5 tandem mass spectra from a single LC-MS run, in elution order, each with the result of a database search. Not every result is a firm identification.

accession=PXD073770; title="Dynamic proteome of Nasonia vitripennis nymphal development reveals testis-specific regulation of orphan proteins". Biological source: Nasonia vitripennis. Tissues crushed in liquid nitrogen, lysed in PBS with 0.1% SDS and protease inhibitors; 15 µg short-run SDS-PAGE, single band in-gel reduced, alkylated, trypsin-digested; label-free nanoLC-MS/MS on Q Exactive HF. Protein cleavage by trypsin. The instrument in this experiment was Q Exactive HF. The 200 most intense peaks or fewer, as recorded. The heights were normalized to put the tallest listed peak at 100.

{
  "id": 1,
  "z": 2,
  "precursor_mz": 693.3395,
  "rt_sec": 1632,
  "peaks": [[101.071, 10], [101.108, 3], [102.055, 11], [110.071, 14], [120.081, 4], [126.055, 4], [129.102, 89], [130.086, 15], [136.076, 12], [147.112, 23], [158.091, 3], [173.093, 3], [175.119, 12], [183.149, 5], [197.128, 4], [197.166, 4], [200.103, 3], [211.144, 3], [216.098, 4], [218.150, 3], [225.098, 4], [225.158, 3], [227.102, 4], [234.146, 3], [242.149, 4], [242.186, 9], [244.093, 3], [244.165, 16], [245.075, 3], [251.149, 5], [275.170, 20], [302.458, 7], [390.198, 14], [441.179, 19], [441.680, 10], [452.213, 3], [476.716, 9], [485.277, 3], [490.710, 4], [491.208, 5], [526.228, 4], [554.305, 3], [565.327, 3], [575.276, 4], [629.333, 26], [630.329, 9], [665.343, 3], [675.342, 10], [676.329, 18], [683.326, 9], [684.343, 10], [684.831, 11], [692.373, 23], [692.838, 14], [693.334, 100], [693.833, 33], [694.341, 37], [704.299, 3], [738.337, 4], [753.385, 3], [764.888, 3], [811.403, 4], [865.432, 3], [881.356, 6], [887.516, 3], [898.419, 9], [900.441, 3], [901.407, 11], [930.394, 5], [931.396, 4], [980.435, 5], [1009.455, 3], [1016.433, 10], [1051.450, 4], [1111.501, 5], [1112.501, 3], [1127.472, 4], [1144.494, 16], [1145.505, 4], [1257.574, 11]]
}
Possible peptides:
- KLQDYYNAN[Deamidated]GAK [confident]
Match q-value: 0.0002 | Order not fixed by the main ion series: N7-A8
Marked peaks: imm. Q 101.07 | a(1) 101.11 | y(1)-H2O 129.10 | y(1)-NH3 130.09 | imm. Y 136.08 | y(1) 147.11 | y(2) 218.15 | b(2)-NH3 225.16 | b(2) 242.19 | int. AN[Deamidated]G 244.09 | y(3) 275.17 | y(4) 390.20 | int. YYN 441.18 | b(4) 485.28 | y(6) 575.28 | prec-H2O++ 684.34 | prec-NH3++ 684.83 | prec++ 693.33 | prec++ 13C 693.83 | prec++ 13C2 694.34 | y(7) 738.34 | b(6) 811.40 | y(8) 901.41 | y(9) 1016.43 | b(9) 1111.50 | b(9) 13C 1112.50 | y(10)-NH3 1127.47 | y(10) 1144.49 | y(10) 13C 1145.51 | y(11) 1257.57

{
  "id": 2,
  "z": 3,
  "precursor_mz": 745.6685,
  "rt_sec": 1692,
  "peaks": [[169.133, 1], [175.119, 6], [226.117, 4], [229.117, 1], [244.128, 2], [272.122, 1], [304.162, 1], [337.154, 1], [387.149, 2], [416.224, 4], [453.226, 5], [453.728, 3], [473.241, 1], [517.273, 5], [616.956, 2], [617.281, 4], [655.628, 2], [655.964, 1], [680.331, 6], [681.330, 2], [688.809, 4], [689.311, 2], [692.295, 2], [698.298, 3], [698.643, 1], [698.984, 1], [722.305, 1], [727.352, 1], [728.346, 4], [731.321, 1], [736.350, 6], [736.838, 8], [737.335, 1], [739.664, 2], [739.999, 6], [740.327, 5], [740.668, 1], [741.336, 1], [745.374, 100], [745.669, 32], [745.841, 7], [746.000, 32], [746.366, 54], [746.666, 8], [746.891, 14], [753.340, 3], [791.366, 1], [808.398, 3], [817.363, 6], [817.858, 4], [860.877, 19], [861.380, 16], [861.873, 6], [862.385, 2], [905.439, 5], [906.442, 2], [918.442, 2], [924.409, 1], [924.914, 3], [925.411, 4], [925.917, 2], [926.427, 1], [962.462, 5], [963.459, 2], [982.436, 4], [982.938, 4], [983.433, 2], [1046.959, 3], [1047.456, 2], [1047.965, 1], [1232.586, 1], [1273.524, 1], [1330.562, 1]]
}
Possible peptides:
- AAEDKSQETGAYGPQYTGPSR with a sodium ion in place of a proton (+21.982 Da) (unlocalised) [probable]
Marked peaks: y(1) 175.12 | int. PQ 226.12 | a(3) 244.13 | b(3) 272.12 | b(4) 387.15 | y(4) 416.22 | y(8)++ 453.23 | y(8)++ 13C 453.73 | y(5) 517.27 | y(6) 680.33 | y(6) 13C 681.33 | prec-H2O+++ 739.66 | prec-NH3+++ 740.00 | prec-NH3+++ 13C 740.33 | prec-NH3+++ 13C2 740.67 | prec+++ 745.67 | prec+++ 13C 746.00 | y(14)++ 753.34 | y(7)-NH3 791.37 | y(7) 808.40 | y(15)++ 817.36 | y(15)++ 13C 817.86 | y(16)++ 860.88 | y(16)++ 13C 861.38 | y(8) 905.44 | y(8) 13C 906.44 | y(17)++ 924.91 | y(17)++ 13C 925.41 | y(17)++ 13C2 925.92 | y(17)++ 13C3 926.43 | y(9) 962.46 | y(9) 13C 963.46 | y(18)++ 982.44 | y(18)++ 13C 982.94 | y(18)++ 13C2 983.43 | y(19)++ 1046.96 | y(19)++ 13C 1047.46 | y(19)++ 13C2 1047.97 | b(12) 1273.52 | b(13) 1330.56

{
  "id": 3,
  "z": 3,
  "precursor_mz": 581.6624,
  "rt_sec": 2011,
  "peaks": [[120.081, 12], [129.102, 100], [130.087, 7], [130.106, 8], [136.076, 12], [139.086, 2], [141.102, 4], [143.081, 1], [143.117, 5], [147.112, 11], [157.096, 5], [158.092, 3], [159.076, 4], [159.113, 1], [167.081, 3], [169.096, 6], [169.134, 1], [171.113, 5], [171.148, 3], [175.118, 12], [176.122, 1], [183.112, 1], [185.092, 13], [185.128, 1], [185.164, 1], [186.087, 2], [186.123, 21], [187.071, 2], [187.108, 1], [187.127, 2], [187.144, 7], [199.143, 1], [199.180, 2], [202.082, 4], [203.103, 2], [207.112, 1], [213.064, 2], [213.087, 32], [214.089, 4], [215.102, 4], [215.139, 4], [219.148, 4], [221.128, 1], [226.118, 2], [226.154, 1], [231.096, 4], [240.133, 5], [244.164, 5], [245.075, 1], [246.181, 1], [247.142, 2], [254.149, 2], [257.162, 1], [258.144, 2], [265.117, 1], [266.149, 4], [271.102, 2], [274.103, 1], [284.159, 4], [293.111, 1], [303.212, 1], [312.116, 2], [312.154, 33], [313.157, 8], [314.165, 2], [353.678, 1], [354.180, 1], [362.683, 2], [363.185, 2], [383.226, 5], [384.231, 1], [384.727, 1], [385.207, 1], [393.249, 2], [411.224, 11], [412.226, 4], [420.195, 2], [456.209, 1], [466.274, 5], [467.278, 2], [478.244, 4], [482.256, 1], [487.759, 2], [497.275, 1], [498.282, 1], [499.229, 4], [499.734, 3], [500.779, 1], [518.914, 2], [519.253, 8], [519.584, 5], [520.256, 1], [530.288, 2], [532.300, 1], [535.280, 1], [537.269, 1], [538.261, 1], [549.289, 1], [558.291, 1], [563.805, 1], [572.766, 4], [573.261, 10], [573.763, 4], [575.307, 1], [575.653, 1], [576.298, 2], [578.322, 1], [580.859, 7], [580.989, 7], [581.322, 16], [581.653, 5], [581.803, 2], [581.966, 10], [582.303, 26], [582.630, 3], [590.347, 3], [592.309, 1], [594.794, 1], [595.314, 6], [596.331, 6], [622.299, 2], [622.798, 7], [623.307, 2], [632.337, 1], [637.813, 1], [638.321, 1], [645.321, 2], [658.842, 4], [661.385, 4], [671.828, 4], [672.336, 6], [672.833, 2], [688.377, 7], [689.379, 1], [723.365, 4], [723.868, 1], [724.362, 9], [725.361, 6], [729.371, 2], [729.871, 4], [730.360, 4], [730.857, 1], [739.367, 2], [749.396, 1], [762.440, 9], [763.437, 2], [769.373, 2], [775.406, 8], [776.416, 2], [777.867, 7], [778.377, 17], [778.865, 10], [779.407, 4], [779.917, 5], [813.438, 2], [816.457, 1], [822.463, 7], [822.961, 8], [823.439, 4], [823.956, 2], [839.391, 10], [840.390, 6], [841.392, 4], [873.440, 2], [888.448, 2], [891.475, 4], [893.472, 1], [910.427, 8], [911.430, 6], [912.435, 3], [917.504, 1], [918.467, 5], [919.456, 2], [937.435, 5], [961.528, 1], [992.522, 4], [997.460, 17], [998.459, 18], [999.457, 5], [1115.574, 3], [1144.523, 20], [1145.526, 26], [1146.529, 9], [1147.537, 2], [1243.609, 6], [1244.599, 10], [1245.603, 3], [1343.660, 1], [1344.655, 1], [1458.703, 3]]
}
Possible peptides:
- PSVTLKDVDQHKFVK at M+2 [likely]
Marked peaks: imm. F 120.08 | y(1)-H2O 129.10 | y(1)-NH3 130.09 | y(1)-H2O 13C 130.11 | y(1) 147.11 | a(2) 157.10 | b(2)-H2O 167.08 | b(2) 185.09 | y(2) 246.18 | b(3)-H2O 266.15 | b(3) 284.16 | b(4) 385.21 | y(3) 393.25 | y(8)++ 500.78 | y(9)-H2O++ 549.29 | y(9)++ 558.29 | prec+++ 580.99 | prec+++ 13C 581.32 | prec+++ 13C2 581.65 | y(14)++ 822.46 | y(14)++ 13C 822.96 | y(9) 1115.57

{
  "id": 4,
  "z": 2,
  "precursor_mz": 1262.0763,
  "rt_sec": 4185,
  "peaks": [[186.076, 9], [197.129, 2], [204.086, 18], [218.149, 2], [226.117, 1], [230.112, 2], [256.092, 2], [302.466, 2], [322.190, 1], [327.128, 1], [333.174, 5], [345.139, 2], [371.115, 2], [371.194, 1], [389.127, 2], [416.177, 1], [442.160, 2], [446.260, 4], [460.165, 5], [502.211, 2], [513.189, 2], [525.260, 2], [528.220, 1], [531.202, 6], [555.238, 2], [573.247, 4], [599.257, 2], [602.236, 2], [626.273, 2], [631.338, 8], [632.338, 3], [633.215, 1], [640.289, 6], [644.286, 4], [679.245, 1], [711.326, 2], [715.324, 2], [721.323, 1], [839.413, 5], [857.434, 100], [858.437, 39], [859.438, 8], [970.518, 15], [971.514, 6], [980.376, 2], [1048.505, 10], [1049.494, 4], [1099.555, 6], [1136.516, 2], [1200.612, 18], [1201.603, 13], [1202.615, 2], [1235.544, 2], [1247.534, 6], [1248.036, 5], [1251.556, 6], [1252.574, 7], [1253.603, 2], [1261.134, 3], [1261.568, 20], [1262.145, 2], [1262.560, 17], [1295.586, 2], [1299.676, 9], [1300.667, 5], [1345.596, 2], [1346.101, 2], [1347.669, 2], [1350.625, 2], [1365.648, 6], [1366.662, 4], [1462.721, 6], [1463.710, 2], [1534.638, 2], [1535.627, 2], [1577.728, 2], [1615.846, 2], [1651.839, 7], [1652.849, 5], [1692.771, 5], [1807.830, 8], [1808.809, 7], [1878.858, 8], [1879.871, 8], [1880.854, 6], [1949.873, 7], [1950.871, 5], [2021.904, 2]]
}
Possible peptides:
- LDDSAAAADDDYVTEIPEGQIDAK at M+1 [confident]
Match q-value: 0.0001 | Order not fixed by the main ion series: L1-A5, P17-E18, G19-Q20, A23-K24
Marked peaks: y(2) 218.15 | int. SAA 230.11 | y(3) 333.17 | int. DSAA 345.14 | int. DDSA 389.13 | y(4) 446.26 | b(5) 502.21 | b(6)-H2O 555.24 | b(6) 573.25 | b(7)-H2O 626.27 | y(6) 631.34 | y(6) 13C 632.34 | int. PEGQID 640.29 | b(7) 644.29 | b(8) 715.32 | y(8)-H2O 839.41 | y(8) 857.43 | y(8) 13C 858.44 | y(8) 13C2 859.44 | y(9) 970.52 | y(9) 13C 971.51 | y(10) 1099.56 | y(11) 1200.61 | prec-H2O++ 1252.57 | prec++ 1261.57 | y(12) 1299.68 | y(13) 1462.72 | y(15) 1692.77 | y(16) 1807.83 | y(17) 1878.86 | y(17) 13C 1879.87 | y(18) 1949.87 | y(18) 13C 1950.87

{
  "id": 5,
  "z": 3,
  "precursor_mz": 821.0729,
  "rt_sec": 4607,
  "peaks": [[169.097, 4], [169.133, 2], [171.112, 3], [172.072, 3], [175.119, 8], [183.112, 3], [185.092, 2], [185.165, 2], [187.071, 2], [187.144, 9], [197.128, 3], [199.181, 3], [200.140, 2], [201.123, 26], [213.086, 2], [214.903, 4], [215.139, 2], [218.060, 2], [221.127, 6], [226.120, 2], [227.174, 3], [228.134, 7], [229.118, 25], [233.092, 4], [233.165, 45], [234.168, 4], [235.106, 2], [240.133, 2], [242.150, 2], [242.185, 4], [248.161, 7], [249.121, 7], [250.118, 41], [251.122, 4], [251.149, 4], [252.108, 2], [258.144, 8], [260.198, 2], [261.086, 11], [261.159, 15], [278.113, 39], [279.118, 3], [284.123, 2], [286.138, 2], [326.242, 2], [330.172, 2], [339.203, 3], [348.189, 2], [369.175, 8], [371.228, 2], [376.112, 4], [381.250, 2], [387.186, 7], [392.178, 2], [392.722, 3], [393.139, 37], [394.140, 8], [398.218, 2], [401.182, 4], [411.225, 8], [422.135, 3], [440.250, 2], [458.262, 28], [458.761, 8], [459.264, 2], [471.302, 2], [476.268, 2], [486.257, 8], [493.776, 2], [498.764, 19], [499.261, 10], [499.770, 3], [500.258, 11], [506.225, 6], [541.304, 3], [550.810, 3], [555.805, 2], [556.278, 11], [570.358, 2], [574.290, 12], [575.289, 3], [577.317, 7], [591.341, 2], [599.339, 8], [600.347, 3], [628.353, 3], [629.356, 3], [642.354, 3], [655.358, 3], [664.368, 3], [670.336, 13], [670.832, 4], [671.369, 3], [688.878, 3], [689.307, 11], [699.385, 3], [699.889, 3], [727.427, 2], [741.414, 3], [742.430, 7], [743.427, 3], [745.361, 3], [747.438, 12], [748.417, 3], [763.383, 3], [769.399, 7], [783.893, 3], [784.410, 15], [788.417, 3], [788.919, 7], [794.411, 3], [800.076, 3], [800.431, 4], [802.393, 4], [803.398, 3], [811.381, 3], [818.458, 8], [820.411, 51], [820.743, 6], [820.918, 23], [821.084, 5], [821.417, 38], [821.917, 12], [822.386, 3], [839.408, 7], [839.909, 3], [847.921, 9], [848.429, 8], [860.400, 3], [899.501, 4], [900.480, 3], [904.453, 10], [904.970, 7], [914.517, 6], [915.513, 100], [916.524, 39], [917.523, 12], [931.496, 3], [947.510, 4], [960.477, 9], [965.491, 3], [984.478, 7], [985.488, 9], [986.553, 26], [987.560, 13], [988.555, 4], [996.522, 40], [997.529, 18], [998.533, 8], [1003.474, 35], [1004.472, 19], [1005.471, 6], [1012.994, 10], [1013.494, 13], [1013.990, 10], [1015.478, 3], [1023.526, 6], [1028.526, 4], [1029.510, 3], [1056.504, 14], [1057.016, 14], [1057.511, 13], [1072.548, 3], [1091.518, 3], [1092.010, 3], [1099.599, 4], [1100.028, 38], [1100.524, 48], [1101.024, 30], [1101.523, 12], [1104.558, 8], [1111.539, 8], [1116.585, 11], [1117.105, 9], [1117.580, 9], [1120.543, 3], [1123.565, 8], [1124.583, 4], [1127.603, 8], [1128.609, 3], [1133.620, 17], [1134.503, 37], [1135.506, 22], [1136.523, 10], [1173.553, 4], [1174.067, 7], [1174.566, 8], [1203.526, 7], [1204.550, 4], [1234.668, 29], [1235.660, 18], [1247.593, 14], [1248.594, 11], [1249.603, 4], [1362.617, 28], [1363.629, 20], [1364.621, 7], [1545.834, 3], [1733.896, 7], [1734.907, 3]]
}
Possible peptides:
- LFSSGC[Carbamidomethyl]IQNILDDPDNEIPRR at M+2 [confident]
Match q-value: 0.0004 | Order not fixed by the main ion series: N9-I10, L11-D12, P14-D15, N16-R20
Marked peaks: y(1) 175.12 | a(2) 233.17 | a(2) 13C 234.17 | b(2) 261.16 | b(3) 348.19 | y(6)++ 392.72 | y(8)++ 498.76 | y(8)++ 13C 499.26 | y(9)++ 556.28 | y(11)++ 670.34 | y(11)++ 13C 670.83 | y(13)++ 783.89 | y(14)-NH3++ 839.41 | y(14)-NH3++ 13C 839.91 | y(14)++ 847.92 | y(14)++ 13C 848.43 | y(15)++ 904.45 | y(16)++ 984.48 | y(8) 996.52 | y(8) 13C 997.53 | y(8) 13C2 998.53 | y(17)++ 1012.99 | y(17)++ 13C 1013.49 | y(17)++ 13C2 1013.99 | y(18)++ 1056.50 | y(19)-NH3++ 1091.52 | y(19)-NH3++ 13C 1092.01 | y(19)++ 1100.03 | y(19)++ 13C 1100.52 | y(19)++ 13C2 1101.02 | y(19)++ 13C3 1101.52 | y(9) 1111.54 | b(10) 1120.54 | y(20)++ 1173.55